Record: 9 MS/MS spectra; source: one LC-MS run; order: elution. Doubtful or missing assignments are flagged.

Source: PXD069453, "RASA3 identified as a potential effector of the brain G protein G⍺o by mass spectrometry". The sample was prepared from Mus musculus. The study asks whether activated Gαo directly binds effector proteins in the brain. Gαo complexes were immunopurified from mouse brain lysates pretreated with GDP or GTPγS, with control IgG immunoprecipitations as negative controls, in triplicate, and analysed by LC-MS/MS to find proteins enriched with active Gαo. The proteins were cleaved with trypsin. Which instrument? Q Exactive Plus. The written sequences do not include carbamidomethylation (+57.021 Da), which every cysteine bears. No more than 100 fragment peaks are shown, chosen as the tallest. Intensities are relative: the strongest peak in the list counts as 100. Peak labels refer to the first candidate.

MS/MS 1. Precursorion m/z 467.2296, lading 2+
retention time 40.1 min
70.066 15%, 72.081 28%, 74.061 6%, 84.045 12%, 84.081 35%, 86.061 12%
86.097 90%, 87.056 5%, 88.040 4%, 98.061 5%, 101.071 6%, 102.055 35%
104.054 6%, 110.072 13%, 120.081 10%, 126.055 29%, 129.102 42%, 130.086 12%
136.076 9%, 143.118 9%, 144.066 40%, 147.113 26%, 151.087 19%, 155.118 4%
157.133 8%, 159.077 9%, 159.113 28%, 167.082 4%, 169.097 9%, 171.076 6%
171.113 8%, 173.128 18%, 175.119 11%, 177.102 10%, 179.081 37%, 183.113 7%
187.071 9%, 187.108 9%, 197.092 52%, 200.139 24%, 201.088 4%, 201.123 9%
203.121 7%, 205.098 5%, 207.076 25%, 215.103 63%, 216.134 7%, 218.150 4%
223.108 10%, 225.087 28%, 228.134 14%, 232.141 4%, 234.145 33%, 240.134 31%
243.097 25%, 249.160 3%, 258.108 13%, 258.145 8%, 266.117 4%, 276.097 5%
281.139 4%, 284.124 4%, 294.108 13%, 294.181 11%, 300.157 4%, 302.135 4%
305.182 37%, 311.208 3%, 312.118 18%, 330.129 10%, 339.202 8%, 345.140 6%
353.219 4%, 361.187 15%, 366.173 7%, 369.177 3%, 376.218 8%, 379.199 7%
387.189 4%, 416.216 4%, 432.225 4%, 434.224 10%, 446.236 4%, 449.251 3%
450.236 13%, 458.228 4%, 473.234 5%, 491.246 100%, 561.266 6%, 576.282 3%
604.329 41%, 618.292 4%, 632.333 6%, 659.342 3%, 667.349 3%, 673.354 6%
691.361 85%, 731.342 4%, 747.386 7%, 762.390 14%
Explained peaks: 147.113 is y1 +K, 234.145 is y2 +S, 305.182 is y3 +A, 434.224 is y4 +E, 491.246 is y5 +G, 604.329 is y6 +L, 691.361 is y7 +S, 243.097 is b2 +(+42.01)-EA, 330.129 is b3 +S, 129.102 is y1-18, 130.086 is y1-17, 216.134 is y2-18, 416.216 is y4-18, 473.234 is y5-18, 673.354 is y7-18, 225.087 is b2-18, 312.118 is b3-18, 144.066 is a1, 215.103 is a2, 302.135 is a3, 458.228 is p-18^2+, 143.118 is int LG-28, 159.077 is int AS, 171.113 is int LG, 173.128 is int SL-28, 183.113 is int SL-18, 187.071 is int GE, 201.088 is int EA, 201.123 is int SL, 240.134 is int SLG-18, 258.108 is int GEA, 258.145 is int SLG, 300.157 is int LGE, 345.140 is int GEAS, 387.189 is int SLGE, 84.045 is imm(E-18), 84.081 is imm(K-17), 86.097 is imm(L/I), 102.055 is imm(E)
Proposed peptide: (+42.01)-EASLGEASK
Chance of being right: 85%
Also possible: none
Modifications: acetylation on the N-terminus | Molecular formula: C38H64N10O17 | Monoisotopic mass: 932.4451 Da | Protein's organism: Mus musculus | Precursor neutral mass: 932.445 Da

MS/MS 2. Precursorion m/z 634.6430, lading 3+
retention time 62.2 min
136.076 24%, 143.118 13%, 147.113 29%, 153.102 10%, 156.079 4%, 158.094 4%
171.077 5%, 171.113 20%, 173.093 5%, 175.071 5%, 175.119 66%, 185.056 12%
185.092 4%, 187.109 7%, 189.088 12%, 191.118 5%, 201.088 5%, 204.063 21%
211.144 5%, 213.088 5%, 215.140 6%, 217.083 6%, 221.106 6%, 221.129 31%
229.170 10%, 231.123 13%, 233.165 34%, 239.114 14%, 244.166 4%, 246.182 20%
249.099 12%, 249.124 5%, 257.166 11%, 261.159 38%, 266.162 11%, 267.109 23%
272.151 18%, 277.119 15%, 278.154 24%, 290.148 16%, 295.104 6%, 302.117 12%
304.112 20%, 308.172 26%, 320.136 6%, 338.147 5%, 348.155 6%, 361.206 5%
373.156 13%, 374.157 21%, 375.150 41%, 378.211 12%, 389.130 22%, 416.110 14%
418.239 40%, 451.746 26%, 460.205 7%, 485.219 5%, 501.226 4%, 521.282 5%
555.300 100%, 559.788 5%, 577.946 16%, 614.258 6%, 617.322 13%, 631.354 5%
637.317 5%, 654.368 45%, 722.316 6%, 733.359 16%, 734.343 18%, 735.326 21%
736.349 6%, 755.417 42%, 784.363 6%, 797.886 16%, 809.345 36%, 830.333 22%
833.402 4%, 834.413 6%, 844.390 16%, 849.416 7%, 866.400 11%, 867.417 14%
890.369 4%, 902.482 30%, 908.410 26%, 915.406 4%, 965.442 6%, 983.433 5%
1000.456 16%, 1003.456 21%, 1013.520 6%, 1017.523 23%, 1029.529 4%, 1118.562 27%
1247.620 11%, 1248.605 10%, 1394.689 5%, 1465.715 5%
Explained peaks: 175.119 is y1 +R, 290.148 is y2 +D, 418.239 is y3 +K, 555.300 is y4 +H, 278.154 is y4^2+, 654.368 is y5 +V, 755.417 is y6 +T, 378.211 is y6^2+, 902.482 is y7 +F, 451.746 is y7^2+, 1017.523 is y8 +D, 1118.562 is y9 +T, 559.788 is y9^2+, 1247.620 is y10 +E, 1394.689 is y11 +F, 1465.715 is y12 +A, 733.359 is y12^2+, 797.886 is y13^2+ +E, 866.400 is y14^2+ +H, 171.113 is b1 +(+42.01)-K, 308.172 is b2 +H, 784.363 is b6, 158.094 is y1-17, 637.317 is b5-18, 143.118 is a1, 173.093 is int EA-28, 189.088 is int TD-28, 201.088 is int EA, 217.083 is int TD, 221.129 is int FT-28, 239.114 is int HE-28, 249.099 is int HE-18, 249.124 is int FT, 266.162 is int HK, 267.109 is int HE, 277.119 is int FE, 320.136 is int HEA-18, 338.147 is int HEA, 348.155 is int EAF
Proposed peptide: (+42.01)-KHEAFETDFTVHKDR
Chance of being right: 90%
Also possible: none
Modifications: acetylation on the N-terminus | Molecular formula: C84H124N24O27 | Monoisotopic mass: 1900.9068 Da | Protein's organism: Mus musculus | Precursor neutral mass: 1900.907 Da

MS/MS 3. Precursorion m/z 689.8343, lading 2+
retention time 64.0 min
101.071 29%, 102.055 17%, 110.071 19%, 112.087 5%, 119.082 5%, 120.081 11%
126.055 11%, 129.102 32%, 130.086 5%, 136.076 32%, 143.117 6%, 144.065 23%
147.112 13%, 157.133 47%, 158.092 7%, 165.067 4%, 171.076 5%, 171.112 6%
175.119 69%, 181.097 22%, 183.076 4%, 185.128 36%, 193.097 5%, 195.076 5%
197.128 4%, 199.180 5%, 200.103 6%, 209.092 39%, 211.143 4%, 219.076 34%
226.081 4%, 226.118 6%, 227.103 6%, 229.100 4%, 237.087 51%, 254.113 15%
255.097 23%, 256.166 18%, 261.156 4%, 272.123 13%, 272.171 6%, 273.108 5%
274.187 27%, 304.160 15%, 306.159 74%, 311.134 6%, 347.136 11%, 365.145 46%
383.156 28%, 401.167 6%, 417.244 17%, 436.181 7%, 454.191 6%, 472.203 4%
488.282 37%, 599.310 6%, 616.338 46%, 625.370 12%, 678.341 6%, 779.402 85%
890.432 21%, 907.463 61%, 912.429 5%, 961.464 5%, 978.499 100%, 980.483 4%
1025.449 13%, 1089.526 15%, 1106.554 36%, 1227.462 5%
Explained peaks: 175.119 is y1 +R, 304.160 is y2 +E, 417.244 is y3 +L, 488.282 is y4 +A, 616.338 is y5 +Q, 779.402 is y6 +Y, 907.463 is y7 +Q, 978.499 is y8 +A, 1106.554 is y9 +Q, 273.108 is b2 +(+42.01)-ET, 401.167 is b3 +Q, 472.203 is b4 +A, 158.092 is y1-17, 599.310 is y5-17, 890.432 is y7-17, 961.464 is y8-17, 1089.526 is y9-17, 255.097 is b2-18, 383.156 is b3-18, 454.191 is b4-18, 144.065 is a1, 157.133 is int AL-28, 185.128 is int AL, 200.103 is int QA, 101.071 is imm(Q), 102.055 is imm(E), 112.087 is imm(R-17), 136.076 is imm(Y)
Proposed peptide: (+42.01)-ETQAQYQALER
Chance of being right: 85%
Also possible: none
Modifications: acetylation on the N-terminus | Molecular formula: C58H91N17O22 | Monoisotopic mass: 1377.6525 Da | Protein's organism: Mus musculus | Precursor neutral mass: 1377.654 Da

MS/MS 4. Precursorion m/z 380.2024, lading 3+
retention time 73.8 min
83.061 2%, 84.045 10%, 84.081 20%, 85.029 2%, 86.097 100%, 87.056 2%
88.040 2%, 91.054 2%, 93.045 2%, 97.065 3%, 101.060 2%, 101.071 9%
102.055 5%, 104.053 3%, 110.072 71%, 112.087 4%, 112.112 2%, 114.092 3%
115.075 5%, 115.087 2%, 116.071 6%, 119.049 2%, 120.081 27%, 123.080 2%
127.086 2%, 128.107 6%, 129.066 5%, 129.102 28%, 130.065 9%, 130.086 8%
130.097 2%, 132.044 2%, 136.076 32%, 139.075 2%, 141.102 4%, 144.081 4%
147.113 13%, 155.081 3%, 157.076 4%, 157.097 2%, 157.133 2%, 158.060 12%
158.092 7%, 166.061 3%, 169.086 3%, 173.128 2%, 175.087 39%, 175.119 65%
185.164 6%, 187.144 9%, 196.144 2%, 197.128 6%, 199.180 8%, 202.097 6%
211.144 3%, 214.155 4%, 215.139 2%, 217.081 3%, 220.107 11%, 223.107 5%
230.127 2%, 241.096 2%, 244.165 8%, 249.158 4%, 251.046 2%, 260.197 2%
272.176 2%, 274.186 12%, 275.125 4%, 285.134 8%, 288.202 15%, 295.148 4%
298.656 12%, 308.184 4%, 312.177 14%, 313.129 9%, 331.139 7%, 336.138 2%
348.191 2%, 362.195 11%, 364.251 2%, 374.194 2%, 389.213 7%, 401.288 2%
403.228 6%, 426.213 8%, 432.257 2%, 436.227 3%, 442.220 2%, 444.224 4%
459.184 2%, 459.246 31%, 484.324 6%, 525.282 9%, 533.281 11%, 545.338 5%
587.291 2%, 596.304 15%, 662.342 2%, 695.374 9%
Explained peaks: 175.119 is y1 +R, 312.177 is y2 +H, 459.246 is y3 +F, 230.127 is y3^2+, 596.304 is y4 +H, 298.656 is y4^2+, 695.374 is y5 +V, 348.191 is y5^2+, 331.139 is b2 +W(+15.99)Q, 444.224 is b3 +I, 158.092 is y1-17, 295.148 is y2-17, 442.220 is y3-17, 313.129 is b2-18, 426.213 is b3-18, 525.282 is b4-18, 662.342 is b5-18, 175.087 is a1, 374.194 is p-18^3+, 285.134 is int HF, 84.045 is imm(Q-17), 86.097 is imm(L/I), 101.071 is imm(Q), 110.072 is imm(H), 112.087 is imm(R-17), 120.081 is imm(F)
Proposed peptide: W(+15.99)QIVHFHR
Chance of being right: 40%
Also possible: QW(+15.99)IVHFHR (prob. 30%)
The order of two neighbouring residues is in doubt.
Precursor neutral mass: 1137.585 Da

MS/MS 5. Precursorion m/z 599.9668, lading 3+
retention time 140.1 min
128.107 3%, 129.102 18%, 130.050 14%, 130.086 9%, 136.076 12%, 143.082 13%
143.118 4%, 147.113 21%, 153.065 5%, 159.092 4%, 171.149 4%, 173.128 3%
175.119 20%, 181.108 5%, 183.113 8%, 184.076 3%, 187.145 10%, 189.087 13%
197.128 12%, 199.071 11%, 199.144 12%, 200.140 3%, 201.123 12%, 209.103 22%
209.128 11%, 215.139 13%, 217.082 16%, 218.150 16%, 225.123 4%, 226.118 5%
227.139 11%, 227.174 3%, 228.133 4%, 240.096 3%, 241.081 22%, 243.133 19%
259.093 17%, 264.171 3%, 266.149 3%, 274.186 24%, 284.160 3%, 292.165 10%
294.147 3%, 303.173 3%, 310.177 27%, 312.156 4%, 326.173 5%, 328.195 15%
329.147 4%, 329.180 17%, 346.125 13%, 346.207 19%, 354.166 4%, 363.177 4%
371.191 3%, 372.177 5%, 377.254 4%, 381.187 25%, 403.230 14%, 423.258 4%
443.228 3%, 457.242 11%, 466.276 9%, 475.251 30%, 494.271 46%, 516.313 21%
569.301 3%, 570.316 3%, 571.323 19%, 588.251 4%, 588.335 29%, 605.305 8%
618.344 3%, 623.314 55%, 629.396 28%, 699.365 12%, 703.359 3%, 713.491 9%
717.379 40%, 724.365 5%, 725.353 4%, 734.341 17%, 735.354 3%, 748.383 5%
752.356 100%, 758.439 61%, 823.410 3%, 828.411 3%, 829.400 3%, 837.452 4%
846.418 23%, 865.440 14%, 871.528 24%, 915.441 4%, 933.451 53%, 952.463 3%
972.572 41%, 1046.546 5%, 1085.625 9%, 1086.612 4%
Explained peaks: 147.113 is y1 +K, 218.150 is y2 +A, 346.207 is y3 +Q, 475.251 is y4 +E, 588.335 is y5 +L, 717.379 is y6 +Q(+0.98), 846.418 is y7 +E, 933.451 is y8 +S, 209.103 is b2 +HA, 381.187 is b4 +TA, 494.271 is b5 +L, 623.314 is b6 +E, 752.356 is b7 +E, 865.440 is b8 +L, 952.463 is b9 +S, 129.102 is y1-18, 130.086 is y1-17, 200.140 is y2-18, 201.123 is y2-17, 328.195 is y3-18, 329.180 is y3-17, 457.242 is y4-18, 699.365 is y6-18, 828.411 is y7-18, 829.400 is y7-17, 915.441 is y8-18, 363.177 is b4-18, 605.305 is b6-18, 734.341 is b7-18, 181.108 is a2, 466.276 is a5, 724.365 is a7, 189.087 is int SE-28, 199.071 is int SE-18, 215.139 is int LE-28, 217.082 is int SE, 225.123 is int LE-18, 241.081 is int EE-18, 243.133 is int LE, 259.093 is int EE, 329.147 is int EQA, 346.125 is int SEQ(+0.98), 354.166 is int LEE-18, 371.191 is int LEQ, 372.177 is int LEE
Proposed peptide: HATALEELSEQ(+0.98)LEQAK
Chance of being right: 99%
Also possible: none
Modifications: deamidation on Q11 | Molecular formula: C76H124N20O30 | Monoisotopic mass: 1796.8792 Da | Protein's organism: Mus musculus | Precursor neutral mass: 1796.879 Da

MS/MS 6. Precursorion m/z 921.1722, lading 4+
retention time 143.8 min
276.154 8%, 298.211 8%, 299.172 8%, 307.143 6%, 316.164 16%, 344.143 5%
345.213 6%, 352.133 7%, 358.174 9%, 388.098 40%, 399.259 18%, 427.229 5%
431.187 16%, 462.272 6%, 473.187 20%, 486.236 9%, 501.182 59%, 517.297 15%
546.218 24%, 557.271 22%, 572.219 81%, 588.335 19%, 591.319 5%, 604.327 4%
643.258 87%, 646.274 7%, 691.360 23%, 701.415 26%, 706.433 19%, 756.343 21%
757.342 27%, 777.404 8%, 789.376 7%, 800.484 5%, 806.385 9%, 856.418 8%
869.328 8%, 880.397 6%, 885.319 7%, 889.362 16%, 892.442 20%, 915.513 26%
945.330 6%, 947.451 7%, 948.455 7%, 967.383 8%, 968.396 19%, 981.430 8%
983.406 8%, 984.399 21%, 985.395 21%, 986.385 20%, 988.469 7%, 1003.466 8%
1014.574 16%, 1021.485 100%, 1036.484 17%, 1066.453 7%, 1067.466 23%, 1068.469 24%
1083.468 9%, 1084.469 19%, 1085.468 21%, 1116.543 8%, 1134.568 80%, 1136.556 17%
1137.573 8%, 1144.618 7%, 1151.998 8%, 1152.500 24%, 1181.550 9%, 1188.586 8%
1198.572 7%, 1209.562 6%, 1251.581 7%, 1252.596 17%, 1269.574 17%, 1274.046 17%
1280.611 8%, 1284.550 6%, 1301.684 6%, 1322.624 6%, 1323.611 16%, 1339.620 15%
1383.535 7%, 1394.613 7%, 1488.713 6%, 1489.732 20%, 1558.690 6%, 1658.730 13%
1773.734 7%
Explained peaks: 276.154 is y2 +EK, 517.297 is y4 +LQ, 604.327 is y5 +S, 691.360 is y6 +S, 806.385 is y7 +D, 1036.484 is y9 +TE, 1394.613 is y12 +DDK, 1658.730 is y14 +TY, 1773.734 is y15 +D, 1151.998 is y20^2+, 1274.046 is y22^2+ +PF, 462.272 is b4, 591.319 is b5 +E, 777.404 is b7 +SV, 892.442 is b8 +D, 1021.485 is b9 +E, 1134.568 is b10 +I, 789.376 is y7-17, 1003.466 is b9-18, 1116.543 is b10-18, 316.164 is int PFA, 344.143 is int VDE, 546.218 is int PFADD, 1152.500 is y20^2+ M+1
Proposed peptide: KSFVESVDEIPFADDVEDTYDDKTEDSSLQEK as its M+1 isotope
Chance of being right: 99%
Also possible: none
Modifications: none | Molecular formula: C158H238N36O65 | Monoisotopic mass: 3679.6425 Da | Protein's organism: Mus musculus | Precursor neutral mass: 3680.660 Da (M+1 peak)

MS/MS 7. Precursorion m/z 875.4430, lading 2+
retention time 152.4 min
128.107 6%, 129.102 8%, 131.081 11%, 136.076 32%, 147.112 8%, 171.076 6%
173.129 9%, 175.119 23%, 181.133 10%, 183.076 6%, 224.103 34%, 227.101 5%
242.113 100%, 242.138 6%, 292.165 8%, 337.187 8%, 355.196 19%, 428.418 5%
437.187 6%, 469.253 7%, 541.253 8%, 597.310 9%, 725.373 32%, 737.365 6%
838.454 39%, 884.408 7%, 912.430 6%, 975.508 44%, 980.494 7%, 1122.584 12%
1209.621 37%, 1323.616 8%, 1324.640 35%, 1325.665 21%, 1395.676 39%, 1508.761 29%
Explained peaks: 175.119 is y1 +R, 469.253 is y3 +FF, 597.310 is y4 +Q, 725.373 is y5 +Q, 838.454 is y6 +L, 975.508 is y7 +H, 1122.584 is y8 +F, 1209.621 is y9 +S, 1324.640 is y10 +D, 1395.676 is y11 +A, 1508.761 is y12 +L, 242.113 is b2 +(+42.01)-AQ, 355.196 is b3 +L, 541.253 is b5 +AD, 912.430 is b8 +SFH, 224.103 is b2-18, 337.187 is b3-18
Proposed peptide: (+42.01)-AQLADSFHLQQFFR
Chance of being right: 80%
Also possible: none
Precursor neutral mass: 1748.871 Da

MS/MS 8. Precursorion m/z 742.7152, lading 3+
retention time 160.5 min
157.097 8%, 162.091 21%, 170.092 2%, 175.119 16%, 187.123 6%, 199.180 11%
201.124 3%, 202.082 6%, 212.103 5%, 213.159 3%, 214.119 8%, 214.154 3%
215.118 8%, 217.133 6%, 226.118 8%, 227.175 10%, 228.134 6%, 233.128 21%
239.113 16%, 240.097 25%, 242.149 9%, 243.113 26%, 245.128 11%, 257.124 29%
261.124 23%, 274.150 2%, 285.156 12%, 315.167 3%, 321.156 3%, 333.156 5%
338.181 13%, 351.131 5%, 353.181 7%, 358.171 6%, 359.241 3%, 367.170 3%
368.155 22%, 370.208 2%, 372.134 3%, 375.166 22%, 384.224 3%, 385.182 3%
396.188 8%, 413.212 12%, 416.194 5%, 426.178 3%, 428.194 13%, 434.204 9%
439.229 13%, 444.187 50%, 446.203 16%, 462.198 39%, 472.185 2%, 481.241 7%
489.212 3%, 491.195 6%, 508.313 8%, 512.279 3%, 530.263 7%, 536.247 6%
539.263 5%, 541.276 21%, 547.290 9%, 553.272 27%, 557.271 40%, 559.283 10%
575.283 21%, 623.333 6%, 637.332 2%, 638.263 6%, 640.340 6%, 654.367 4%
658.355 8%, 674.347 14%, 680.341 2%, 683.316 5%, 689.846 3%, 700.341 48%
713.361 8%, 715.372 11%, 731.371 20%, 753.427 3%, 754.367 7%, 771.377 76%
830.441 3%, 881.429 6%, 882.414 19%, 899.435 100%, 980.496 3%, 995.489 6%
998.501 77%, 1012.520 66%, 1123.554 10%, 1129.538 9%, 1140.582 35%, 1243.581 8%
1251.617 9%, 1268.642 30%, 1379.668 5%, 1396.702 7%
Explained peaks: 175.119 is y1 +R, 338.181 is y2 +Y, 439.229 is y3 +T, 553.272 is y4 +N, 700.341 is y5 +F, 771.377 is y6 +A, 899.435 is y7 +Q, 1012.520 is y8 +L, 1140.582 is y9 +Q, 1268.642 is y10 +Q, 1396.702 is y11 +Q, 261.124 is b2 +(+42.01)-FA, 375.166 is b3 +N, 462.198 is b4 +S, 575.283 is b5 +L, 674.347 is b6 +V, 731.371 is b7 +G, 830.441 is b8 +V, 321.156 is y2-17, 536.247 is y4-17, 683.316 is y5-17, 881.429 is y7-18, 882.414 is y7-17, 995.489 is y8-17, 1123.554 is y9-17, 1251.617 is y10-17, 1379.668 is y11-17, 689.846 is y11-18^2+, 243.113 is b2-18, 444.187 is b4-18, 557.271 is b5-18, 713.361 is b7-18, 162.091 is a1, 233.128 is a2, 434.204 is a4, 547.290 is a5, 157.097 is int VG, 201.124 is int SL, 202.082 is int NS, 213.159 is int LV, 214.154 is int QL-28, 228.134 is int VQ, 242.149 is int QL, 257.124 is int QQ, 285.156 is int GVQ, 315.167 is int NSL, 333.156 is int AFN, 370.208 is int QQL, 384.224 is int VGVQ, 385.182 is int QQQ, 413.212 is int GVQQ
Proposed peptide: (+42.01)-FANSLVGVQQQLQAFNTYR
Chance of being right: 90%
Also possible: none
Modifications: acetylation on the N-terminus | Molecular formula: C100H152N28O30 | Monoisotopic mass: 2225.1229 Da | Protein's organism: Mus musculus | Precursor neutral mass: 2225.124 Da

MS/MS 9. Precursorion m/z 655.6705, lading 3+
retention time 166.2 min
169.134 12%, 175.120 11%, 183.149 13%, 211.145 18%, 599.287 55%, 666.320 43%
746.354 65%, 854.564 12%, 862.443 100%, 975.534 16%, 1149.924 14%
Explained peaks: 175.120 is y1 +R, 666.320 is y6, 862.443 is y8 +PV, 975.534 is y9 +L, 211.145 is b2 +(+26.02)-LA, 599.287 is b5 +MQE, 746.354 is b6 +F, 183.149 is a2
Proposed peptide: (+26.02)-LAMQEFMILPVGAESFR
Chance of being right: 40%
Also possible: none
Precursor neutral mass: 1963.990 Da